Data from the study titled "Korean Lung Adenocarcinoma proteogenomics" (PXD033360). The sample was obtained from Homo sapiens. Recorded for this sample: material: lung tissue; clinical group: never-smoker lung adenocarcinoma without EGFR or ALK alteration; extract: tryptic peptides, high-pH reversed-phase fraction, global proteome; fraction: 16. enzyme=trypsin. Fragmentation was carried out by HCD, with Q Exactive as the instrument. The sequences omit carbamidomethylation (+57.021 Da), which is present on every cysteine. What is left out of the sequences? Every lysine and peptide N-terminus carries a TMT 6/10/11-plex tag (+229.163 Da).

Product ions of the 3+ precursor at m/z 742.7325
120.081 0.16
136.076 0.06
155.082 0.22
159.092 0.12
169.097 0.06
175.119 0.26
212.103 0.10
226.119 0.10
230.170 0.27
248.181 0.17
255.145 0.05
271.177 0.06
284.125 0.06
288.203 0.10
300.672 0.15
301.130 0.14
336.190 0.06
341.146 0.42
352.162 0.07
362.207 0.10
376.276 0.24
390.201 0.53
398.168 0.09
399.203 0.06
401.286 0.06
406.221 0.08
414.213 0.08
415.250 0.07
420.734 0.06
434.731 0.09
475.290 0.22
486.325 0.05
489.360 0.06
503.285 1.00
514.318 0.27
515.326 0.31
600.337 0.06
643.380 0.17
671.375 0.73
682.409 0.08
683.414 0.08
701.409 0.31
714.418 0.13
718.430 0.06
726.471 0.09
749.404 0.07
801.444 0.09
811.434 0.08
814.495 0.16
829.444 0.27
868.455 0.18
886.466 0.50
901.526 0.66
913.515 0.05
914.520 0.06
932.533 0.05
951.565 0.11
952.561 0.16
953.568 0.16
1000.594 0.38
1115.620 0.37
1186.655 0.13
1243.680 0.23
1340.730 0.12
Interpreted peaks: 175.119 is y(1) +R, 288.203 is y(2) +L, 401.286 is y(3) +I, 515.326 is y(4) +N, 701.409 is y(5) +W, 814.495 is y(6) +L, 901.526 is y(7) +S, 1000.594 is y(8) +V, 1115.620 is y(9) +D, 1186.655 is y(10) +A, 1243.680 is y(11) +G, 1340.730 is y(12) +P, 390.201 is b(1) +C, 503.285 is b(2) +L, 600.337 is b(3) +P, 671.375 is b(4) +A, 829.444 is b(6) +AS, 886.466 is b(7) +G, 271.177 is y(2)-17, 811.434 is b(6)-18, 868.455 is b(7)-18, 362.207 is a(1), 475.290 is a(2), 643.380 is a(4), 801.444 is a(6), 155.082 is GP internal, 169.097 is PA internal, 212.103 is GPG internal, 226.119 is PGA internal, 301.130 is WN internal, 341.146 is PGAD internal, 414.213 is LWN internal, 159.092 is immonium W, 230.170 is cleaved tag
Top hit: CLPAASGPGADVSLWNILR 0.99
Modifications: only the fixed ones
Elemental formula: C96[13C]4H161N26[15N]O28S
Monoisotopic mass: 2225.1830 Da
Intensity explained: 74%
Bonds covered: 17 of 18
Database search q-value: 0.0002
From protein: Oxysterol-binding protein-related protein 7 (OSBPL7, Q9BZF2)
Protein positions: 466-484
Organism: Homo sapiens
Neutral mass: 2225.176 Da
Residues the ladder does not order: A5-S6